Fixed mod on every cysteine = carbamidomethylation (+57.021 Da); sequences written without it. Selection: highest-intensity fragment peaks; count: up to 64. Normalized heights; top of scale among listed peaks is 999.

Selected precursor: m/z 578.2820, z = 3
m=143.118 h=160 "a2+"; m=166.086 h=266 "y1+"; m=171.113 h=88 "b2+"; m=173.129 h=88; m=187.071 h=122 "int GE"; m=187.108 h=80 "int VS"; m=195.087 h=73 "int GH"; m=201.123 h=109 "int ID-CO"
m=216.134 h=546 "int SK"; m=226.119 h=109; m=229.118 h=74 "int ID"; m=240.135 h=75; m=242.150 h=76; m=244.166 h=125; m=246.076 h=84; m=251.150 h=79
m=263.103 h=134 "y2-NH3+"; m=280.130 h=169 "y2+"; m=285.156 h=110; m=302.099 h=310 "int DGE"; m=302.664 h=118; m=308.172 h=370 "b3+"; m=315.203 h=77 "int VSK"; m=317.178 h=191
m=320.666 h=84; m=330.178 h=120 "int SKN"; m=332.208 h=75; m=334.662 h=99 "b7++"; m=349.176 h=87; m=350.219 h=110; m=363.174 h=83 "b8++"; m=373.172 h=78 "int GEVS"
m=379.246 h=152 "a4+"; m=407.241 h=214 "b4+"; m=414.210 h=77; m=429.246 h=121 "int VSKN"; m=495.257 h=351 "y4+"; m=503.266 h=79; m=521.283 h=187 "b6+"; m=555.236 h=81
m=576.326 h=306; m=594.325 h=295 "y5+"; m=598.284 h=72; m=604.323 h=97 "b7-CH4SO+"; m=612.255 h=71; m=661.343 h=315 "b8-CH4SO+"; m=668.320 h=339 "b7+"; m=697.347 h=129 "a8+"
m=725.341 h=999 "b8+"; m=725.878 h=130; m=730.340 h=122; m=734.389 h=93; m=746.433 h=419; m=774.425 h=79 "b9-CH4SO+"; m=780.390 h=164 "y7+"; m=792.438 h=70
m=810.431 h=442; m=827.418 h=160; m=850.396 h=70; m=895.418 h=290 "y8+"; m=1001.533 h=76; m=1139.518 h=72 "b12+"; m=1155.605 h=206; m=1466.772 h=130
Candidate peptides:
1. LGHVGGM[+15.9949]GIDGEVSKNF | 0.99
Modifications: oxidation on M7
Share of listed intensity explained: 63%
Cleavages seen: 12 of 16
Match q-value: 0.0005
Organism: Caenorhabditis elegans
Residues the ladder does not order: L1-G2, G11-E12, S14-K15

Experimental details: Taxonomy: Caenorhabditis elegans. Proteolysis was carried out with chymotrypsin.